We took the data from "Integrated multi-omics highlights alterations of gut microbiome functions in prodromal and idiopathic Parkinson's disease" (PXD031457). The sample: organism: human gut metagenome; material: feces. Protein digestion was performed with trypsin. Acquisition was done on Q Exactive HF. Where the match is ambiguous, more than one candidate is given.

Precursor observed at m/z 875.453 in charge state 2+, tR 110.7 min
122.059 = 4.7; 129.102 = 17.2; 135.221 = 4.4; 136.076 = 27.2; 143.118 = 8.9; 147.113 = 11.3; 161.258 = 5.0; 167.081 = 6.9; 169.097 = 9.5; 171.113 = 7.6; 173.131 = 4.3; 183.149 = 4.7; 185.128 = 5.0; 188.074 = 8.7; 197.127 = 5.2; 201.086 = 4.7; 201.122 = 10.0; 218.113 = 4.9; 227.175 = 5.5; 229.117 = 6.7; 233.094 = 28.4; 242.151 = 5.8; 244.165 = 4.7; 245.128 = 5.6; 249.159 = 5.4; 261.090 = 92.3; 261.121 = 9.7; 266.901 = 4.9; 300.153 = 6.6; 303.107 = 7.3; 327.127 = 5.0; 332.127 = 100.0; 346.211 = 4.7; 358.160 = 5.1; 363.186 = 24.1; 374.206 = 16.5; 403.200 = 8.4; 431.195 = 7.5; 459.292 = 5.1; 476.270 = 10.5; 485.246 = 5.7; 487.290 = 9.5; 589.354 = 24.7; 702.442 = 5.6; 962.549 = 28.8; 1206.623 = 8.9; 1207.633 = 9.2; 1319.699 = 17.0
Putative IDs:
* MEAVLDEPYILITDK (99%)
Mods: none; Calculated mass: 1748.8906 Da; Matched intensity: 81%; Bonds covered: 10 of 14; Observed mass: 1748.891 Da; Order not shown by the fragments: M1-E2, D6-E7, P8-Y9, T13-D14
What each peak is:
- 332.127: b3
- 261.090: b2
- 962.549: y8
- 233.094: a2
- 136.076: immonium Y
- 589.354: y5
- 363.186: y3
- 129.102: y1-H2O
- 1319.699: y11
- 374.206: int PYI
- 147.113: y1
- 476.270: y4
- 201.122: int LD-CO
- 261.121: int PY
- 487.290: int PYIL
- 1207.633: y10 M+1
- 1206.623: y10
- 143.118: int AV-CO
- 403.200: a4
- 171.113: int AV
- 431.195: b4
- 229.117: int LD
- 300.153: int EAV
- 702.442: y6
- 227.175: int IL
- 358.160: int LDE
- 201.086: int EA